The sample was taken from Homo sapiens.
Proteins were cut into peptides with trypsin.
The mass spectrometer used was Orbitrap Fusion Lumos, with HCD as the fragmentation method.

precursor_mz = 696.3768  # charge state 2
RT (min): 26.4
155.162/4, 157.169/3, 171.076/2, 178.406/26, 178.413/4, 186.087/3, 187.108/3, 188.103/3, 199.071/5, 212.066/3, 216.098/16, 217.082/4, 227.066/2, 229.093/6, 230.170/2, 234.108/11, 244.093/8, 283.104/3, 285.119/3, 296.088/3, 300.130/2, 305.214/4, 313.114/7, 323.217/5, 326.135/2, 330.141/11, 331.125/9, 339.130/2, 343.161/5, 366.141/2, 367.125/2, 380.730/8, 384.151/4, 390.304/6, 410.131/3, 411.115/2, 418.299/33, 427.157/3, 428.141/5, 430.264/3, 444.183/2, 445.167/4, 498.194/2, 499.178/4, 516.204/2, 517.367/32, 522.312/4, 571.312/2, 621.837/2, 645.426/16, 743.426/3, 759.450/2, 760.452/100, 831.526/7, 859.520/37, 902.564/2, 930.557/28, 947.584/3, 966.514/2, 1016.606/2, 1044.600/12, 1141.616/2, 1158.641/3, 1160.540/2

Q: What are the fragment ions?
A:
234.108	y2 +TN
418.299	b1 +[+304.2071]-L
517.367	b2 +V
645.426	b3 +Q
760.452	b4 +D
859.520	b5 +V
930.557	b6 +A
1044.600	b7 +N
1158.641	b8 +N
216.098	y2-H2O
217.082	y2-NH3
330.141	y3-H2O
331.125	y3-NH3
444.183	y4-H2O
445.167	y4-NH3
516.204	y5-NH3
743.426	b4-NH3
1141.616	b8-NH3
390.304	a1
831.526	a5
902.564	a6
1016.606	a7
186.087	int. AN
229.093	int. NN
244.093	int. QD
300.130	int. ANN
343.161	int. VQD
305.214	cleaved tag

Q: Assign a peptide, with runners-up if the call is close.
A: [+304.2071]-LVQDVANNTN (0.99)